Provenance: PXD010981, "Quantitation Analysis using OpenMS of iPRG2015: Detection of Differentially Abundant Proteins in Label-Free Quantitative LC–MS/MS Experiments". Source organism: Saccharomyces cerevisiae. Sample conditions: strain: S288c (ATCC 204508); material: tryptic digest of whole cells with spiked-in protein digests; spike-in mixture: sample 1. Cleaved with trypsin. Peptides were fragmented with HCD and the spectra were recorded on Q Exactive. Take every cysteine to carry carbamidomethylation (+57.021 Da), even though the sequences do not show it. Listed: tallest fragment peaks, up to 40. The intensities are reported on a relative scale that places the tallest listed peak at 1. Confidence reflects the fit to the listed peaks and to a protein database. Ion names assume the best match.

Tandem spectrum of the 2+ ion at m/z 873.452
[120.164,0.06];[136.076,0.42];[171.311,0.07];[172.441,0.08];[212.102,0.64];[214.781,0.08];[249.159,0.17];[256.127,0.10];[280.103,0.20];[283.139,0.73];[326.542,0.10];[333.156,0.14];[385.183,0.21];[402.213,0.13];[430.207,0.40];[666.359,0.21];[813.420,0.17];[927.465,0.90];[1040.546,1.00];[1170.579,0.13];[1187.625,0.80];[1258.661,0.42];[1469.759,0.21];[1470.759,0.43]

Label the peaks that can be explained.
666.359 = y5, 813.420 = y6, 927.465 = y7, 1040.546 = y8, 1187.625 = y9, 1258.661 = y10, 1469.759 = y12, 249.159 = a2, 212.102 = internal-PN, 283.139 = internal-PNA, 333.156 = internal-NAF, 430.207 = internal-PNAF, 136.076 = imm Y

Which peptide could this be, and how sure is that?
YLPNAFINFTNLYR (99%)

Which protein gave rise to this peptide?
Protein DOP1 (DOP1, Q03921), residues 1322 to 1335.

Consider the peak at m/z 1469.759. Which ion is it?
That's y12 at m/z 1469.759, in other words the last 12 residues (PNAFINFTNLYR), charge 1+.

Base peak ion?
The ion y8 accounts for m/z 1040.546: the last 8 residues (INFTNLYR), charge 1+.